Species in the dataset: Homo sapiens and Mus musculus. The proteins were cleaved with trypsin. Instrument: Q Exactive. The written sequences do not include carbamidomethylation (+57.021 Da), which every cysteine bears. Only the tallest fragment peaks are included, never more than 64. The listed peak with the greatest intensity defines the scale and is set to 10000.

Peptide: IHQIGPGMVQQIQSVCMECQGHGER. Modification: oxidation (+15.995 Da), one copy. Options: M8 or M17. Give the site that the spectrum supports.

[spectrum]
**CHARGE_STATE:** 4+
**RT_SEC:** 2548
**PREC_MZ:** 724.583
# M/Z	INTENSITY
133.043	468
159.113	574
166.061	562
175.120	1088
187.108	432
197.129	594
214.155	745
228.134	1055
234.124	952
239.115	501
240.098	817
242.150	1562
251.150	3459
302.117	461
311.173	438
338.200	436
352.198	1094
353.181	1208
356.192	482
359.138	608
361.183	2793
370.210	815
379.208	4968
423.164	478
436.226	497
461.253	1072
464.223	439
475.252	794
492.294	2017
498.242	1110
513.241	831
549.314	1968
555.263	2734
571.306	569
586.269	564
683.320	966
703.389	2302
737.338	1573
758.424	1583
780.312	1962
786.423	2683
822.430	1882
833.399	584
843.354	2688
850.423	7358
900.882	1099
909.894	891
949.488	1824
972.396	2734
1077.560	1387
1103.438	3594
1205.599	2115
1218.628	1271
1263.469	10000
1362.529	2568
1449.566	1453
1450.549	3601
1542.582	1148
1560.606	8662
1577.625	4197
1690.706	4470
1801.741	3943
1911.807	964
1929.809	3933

So it is M8: IHQIGPGM(ox)VQQIQSVCMECQGHGER. Evidence: b8 at 850.423, y10 at 1263.469 and y14 at 1690.706. Fits M8. Does not fit M17.

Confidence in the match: 99%
Peaks accounted for:
1263.469: y10
1560.606: y13-NH3
850.423: b8
379.208: b3
1690.706: y14
1577.625: y13
1801.741: y15-NH3
1929.809: y16-NH3
1103.438: y9
251.150: b2
361.183: y3
555.263: y5
972.396: y8
843.354: y7
786.423: b8-CH4SO
1362.529: y11
703.389: b7
1205.599: b11
492.294: b4
549.314: b5
780.312: y13-H2O^2
822.430: a8
949.488: b9
242.150: int. QI
1449.566: y12
1077.560: b10
498.242: y4
900.882: y15-H2O^2
352.198: b7^2
175.120: y1
228.134: int. VQ
683.320: y6
909.894: y15^2
370.210: int. QQI
475.252: b9^2
214.155: int. QI-CO
359.138: int. GPGM(ox)
833.399: b8-NH3
159.113: int. SV-CO
356.192: int. VQQ
133.043: immonium C(cam)
302.117: int. PGM(ox)
187.108: int. SV